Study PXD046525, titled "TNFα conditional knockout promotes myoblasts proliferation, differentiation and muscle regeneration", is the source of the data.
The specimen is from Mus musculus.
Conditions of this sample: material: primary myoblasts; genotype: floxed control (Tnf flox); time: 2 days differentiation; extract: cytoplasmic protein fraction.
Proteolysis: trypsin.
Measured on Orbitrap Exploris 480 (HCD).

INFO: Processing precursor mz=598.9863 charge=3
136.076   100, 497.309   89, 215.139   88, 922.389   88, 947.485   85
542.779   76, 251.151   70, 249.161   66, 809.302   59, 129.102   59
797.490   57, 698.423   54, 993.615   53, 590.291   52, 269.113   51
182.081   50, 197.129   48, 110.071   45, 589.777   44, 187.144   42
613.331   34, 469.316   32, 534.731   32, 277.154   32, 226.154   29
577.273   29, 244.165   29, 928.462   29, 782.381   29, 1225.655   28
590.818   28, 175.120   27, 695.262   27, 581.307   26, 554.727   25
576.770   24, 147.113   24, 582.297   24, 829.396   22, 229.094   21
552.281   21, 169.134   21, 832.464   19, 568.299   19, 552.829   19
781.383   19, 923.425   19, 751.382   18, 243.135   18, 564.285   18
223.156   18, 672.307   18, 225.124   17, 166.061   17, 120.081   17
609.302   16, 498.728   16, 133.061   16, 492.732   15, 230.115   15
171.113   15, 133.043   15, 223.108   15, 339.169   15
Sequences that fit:
* ELNNVCEPVVTQPKPK | 0.99
Modified residues: none; Elemental formula: C78H131N21O25S; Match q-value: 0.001; Taxon: Mus musculus; Measured neutral mass: 1793.937 Da; Stretches of unproven order: E1-L2, N3-V5, C6-E7, P8-V9, T11-Q12, P13-K14
Fragment matches: 129.102 = y1-18; 147.113 = y1; 215.139 = a2; 225.124 = b2-18; 226.154 = y2-18; 243.135 = b2; 244.165 = y2; 339.169 = b3-18; 469.316 = y4; 497.309 = y9^2; 552.281 = b5-18; 552.829 = y10-18^2; 613.331 = y11^2; 698.423 = y6; 797.490 = y7; 993.615 = y9; 1225.655 = y11